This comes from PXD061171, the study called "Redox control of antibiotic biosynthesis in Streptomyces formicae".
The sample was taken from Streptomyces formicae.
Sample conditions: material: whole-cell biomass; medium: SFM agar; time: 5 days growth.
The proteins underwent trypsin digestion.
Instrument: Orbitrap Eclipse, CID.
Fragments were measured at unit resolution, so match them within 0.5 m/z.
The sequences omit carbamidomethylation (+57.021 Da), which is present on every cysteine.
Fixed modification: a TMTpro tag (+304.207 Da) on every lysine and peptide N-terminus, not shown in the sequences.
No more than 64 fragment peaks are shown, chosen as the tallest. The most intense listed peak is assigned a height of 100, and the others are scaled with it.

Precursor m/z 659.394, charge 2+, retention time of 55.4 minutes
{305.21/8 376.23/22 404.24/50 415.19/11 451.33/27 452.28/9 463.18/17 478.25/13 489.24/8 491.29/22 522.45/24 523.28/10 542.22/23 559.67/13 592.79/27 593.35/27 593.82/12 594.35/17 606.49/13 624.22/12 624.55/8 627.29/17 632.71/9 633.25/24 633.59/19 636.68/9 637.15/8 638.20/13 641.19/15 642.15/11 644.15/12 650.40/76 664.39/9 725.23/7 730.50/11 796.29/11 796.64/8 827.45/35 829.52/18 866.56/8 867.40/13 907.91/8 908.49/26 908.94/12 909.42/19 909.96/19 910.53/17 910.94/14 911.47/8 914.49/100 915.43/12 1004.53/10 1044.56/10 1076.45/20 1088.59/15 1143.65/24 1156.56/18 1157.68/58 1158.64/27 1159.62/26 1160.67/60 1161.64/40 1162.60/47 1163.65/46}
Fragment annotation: 489.24 y(5); 827.45 y(9); 914.49 y(10); 404.24 b(1); 491.29 b(2); 829.52 b(6); 1044.56 b(9); 1143.65 b(10); 376.23 a(1); 730.50 y(8) or b(5); 650.40 precursor-H2O++; 915.43 y(10) iso1
Best hit: VSPAAVSGAVR - firm
Molecular formula: C51[13C]7H101N15[15N]2O17 | Explained intensity: 29% | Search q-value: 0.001